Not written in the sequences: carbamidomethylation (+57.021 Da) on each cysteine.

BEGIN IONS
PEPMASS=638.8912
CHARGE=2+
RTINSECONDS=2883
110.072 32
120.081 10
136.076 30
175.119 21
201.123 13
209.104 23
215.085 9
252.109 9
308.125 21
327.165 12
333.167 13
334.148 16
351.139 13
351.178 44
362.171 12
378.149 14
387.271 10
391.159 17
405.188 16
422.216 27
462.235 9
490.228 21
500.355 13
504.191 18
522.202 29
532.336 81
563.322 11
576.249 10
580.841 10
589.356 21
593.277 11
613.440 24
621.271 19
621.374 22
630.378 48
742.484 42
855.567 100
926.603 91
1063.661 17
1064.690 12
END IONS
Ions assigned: y1 +R at 175.119, y3 +VI at 387.271, y4 +L at 500.355, y5 +L at 613.440, y6 +E at 742.484, y7 +L at 855.567, y8 +A at 926.603, y9 +H at 1063.661, y9 2+ at 532.336, y10 2+ +N at 589.356, b3 +VNH at 351.178, b4 +A at 422.216, y10-NH3 2+ at 580.841, b3-H2O at 333.167, b3-NH3 at 334.148, b4-NH3 at 405.188, precursor-NH3 2+ at 630.378, int. HA at 209.104, int. NH at 252.109, imm(H) at 110.072
Matches:
#1 VNHALELLVIR: 0.99
PTMs: none; Elemental formula: C58H101N17O15; Bond coverage: 9 of 10; Measured neutral mass: 1275.768 Da

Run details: The sample was sourced from Homo sapiens. The method of fragmentation was HCD.